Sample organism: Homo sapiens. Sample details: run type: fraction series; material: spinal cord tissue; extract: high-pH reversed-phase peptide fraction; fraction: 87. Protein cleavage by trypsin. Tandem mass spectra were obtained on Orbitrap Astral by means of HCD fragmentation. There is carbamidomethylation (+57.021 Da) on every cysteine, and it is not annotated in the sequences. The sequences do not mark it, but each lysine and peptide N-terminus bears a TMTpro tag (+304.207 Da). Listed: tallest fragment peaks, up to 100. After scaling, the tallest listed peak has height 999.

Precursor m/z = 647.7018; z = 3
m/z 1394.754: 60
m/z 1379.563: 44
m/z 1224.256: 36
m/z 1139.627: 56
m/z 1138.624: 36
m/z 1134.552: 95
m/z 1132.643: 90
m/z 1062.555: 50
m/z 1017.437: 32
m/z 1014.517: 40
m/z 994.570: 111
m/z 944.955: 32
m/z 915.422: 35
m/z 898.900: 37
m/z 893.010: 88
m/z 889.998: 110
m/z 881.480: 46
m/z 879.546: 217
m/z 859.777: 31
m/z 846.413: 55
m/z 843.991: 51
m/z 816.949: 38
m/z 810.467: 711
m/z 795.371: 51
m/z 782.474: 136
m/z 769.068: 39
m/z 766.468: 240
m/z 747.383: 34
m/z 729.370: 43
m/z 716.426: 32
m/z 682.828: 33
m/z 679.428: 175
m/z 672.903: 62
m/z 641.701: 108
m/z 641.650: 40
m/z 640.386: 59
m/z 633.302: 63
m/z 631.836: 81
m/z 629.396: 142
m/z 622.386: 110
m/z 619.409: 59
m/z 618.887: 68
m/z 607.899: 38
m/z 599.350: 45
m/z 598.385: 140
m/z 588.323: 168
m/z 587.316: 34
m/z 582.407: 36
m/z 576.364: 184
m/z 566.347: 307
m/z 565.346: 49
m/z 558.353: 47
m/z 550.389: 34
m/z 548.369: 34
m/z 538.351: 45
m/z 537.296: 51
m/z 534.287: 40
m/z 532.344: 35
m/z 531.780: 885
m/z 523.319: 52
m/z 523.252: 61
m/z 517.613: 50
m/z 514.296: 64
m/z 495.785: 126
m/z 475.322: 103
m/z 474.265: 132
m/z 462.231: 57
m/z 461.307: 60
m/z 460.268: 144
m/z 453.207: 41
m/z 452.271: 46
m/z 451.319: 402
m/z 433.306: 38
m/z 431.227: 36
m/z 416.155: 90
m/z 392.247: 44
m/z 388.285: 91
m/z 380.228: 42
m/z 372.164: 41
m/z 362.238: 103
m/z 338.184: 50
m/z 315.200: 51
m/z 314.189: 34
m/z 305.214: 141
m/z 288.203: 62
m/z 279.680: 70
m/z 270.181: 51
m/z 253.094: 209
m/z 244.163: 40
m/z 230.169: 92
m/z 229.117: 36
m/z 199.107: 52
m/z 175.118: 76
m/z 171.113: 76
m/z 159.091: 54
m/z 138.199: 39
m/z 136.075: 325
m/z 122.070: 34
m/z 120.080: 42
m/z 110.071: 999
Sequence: GLTAYHDISLDK
Confidence: high, 99%
Other candidates: -
Chemical formula: C75[13C]14H143N17[15N]4O26; Calculated monoisotopic mass: 1940.0864 Da; Mass error: -1.5 ppm; Explained intensity: 61%; Bonds covered: 10 of 11
Ions assigned: y1 at 451.319, y2 at 566.347, y3 at 679.428, y4 at 766.468, y5 at 879.546, y6 at 994.570, b1 at 362.238, b2 at 475.322, b3 at 576.364, b5 at 810.467, b6²⁺ at 474.265, b7 at 1062.555, b7²⁺ at 531.780, b8²⁺ at 588.323, b9²⁺ at 631.836, y1-H2O at 433.306, b3-H2O at 558.353, b4-H2O at 629.396, a3 at 548.369, a5 at 782.474, parent-H2O³⁺ at 641.701, int DI at 229.117, int HD at 253.094, int AYH at 372.164, int YHD at 416.155, int HDIS at 453.207, immonium H at 110.071, immonium Y at 136.075, cleaved tag at 305.214